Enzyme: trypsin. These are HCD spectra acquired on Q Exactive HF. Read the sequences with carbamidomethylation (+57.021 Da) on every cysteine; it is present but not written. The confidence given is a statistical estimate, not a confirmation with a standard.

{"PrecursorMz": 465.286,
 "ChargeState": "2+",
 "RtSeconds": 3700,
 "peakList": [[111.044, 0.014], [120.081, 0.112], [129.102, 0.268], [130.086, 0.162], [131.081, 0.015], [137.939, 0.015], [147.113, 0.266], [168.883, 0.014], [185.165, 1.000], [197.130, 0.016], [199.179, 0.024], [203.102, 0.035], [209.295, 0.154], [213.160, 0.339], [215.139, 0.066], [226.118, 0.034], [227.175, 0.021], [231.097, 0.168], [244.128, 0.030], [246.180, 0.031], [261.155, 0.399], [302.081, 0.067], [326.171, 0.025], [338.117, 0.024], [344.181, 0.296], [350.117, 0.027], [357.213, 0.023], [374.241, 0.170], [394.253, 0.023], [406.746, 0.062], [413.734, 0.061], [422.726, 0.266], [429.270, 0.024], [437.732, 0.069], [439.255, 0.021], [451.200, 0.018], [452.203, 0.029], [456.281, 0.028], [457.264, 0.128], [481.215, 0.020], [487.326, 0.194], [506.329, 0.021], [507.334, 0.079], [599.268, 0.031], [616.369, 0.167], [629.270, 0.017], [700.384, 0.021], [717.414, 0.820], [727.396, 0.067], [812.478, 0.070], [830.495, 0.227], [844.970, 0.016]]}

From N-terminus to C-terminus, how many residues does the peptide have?
8 amino acid residues.

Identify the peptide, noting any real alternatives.
* VLTELINK: 0.99

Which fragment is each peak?
147.113 (y1), 261.155 (y2), 374.241 (y3), 487.326 (y4), 616.369 (y5), 717.414 (y6), 830.495 (y7), 213.160 (b2), 129.102 (y1-H2O), 130.086 (y1-NH3), 244.128 (y2-NH3), 357.213 (y3-NH3), 700.384 (y6-NH3), 812.478 (y7-H2O), 406.746 (y7-H2O 2+), 185.165 (a2), 456.281 (precursor-H2O 2+), 197.130 (int(LT-H2O)), 199.179 (int(LI-CO)), 203.102 (int(TE-CO)), 215.139 (int(LT)), 227.175 (int(LI)), 231.097 (int(TE)), 326.171 (int(LTE-H2O)), 344.181 (int(LTE)), 457.264 (int(LTEL))

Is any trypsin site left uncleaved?
The peptide contains none.

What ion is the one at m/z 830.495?
For m/z 830.495, the assignment is y7: the last 7 residues (LTELINK), charge 1+.

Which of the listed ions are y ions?
y1, y2, y3, y4, y5, y6 and y7.

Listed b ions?
b2.